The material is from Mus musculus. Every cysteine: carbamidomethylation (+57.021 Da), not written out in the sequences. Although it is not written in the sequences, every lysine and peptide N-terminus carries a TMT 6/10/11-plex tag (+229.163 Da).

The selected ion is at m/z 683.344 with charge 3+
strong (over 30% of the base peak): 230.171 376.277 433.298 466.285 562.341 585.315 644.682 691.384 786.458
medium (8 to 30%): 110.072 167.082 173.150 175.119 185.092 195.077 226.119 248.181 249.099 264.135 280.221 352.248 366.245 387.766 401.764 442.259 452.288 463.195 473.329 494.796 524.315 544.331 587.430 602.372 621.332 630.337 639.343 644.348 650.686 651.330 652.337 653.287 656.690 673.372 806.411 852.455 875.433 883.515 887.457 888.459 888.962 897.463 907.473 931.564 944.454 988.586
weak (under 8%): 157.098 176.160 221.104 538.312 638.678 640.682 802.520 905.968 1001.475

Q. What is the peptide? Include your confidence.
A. KGSAEGSS(ph)DEEGK 95%

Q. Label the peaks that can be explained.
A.
mz,ion
376.28,y1 +K
433.30,y2 +G
562.34,y3 +E
691.38,y4 +E
806.41,y5 +D
587.43,b1 +K
366.25,b3^2 +GS
802.52,b4 +A
401.76,b4^2
931.56,b5 +E
466.29,b5^2
988.59,b6 +G
494.80,b6^2
538.31,b7^2 +S
544.33,y3-H2O
673.37,y4-H2O
875.43,y6-H3PO4
630.34,b9-H3PO4^2
650.69,precursor-H3PO4^3
230.17,whole tag

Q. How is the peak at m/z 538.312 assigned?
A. The peak at m/z 538.312 is the ion b7^2, which here means the first 7 residues (KGSAEGS), charge 2+.

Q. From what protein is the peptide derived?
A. Hepatoma-derived growth factor (Hdgf, P51859), residues 126 to 138.

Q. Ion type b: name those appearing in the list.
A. b1, b3, b4, b5, b6 and b7.

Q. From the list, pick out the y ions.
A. y1, y2, y3, y4 and y5.